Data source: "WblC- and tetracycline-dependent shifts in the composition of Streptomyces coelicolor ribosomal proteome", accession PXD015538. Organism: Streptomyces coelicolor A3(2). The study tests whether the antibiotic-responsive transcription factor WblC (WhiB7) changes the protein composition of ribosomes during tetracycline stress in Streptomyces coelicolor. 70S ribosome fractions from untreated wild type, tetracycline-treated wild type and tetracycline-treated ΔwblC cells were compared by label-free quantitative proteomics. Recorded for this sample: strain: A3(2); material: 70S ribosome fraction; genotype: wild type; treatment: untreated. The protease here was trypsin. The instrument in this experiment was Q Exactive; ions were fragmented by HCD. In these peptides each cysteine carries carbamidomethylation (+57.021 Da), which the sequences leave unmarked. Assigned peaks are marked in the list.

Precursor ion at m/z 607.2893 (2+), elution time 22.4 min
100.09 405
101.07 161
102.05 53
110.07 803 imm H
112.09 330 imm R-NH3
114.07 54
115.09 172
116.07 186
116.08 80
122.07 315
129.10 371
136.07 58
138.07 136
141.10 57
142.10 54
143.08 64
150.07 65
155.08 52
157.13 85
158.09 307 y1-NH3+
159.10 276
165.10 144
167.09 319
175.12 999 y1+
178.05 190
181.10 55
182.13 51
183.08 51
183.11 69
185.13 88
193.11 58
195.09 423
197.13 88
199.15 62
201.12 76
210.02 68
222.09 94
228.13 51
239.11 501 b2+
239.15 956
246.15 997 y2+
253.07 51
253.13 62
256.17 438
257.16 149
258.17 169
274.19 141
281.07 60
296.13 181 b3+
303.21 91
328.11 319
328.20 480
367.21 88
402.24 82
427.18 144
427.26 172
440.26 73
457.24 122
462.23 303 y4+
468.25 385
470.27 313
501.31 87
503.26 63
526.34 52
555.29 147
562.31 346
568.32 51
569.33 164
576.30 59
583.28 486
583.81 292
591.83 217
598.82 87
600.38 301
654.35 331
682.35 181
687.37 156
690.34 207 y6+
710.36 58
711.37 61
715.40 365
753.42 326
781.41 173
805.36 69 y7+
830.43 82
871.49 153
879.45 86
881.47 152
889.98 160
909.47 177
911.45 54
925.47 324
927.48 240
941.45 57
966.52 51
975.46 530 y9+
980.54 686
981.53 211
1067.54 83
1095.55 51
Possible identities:
1. THGLDLDTDAR, 0.99
Mods: none
Molecular formula: C49H80N16O20
Precursor error: -7.8 ppm
Matched intensity: 25%
Organism: Streptomyces coelicolor
Residues whose order the peaks leave open: T1-H2, L6-D7, T8-D9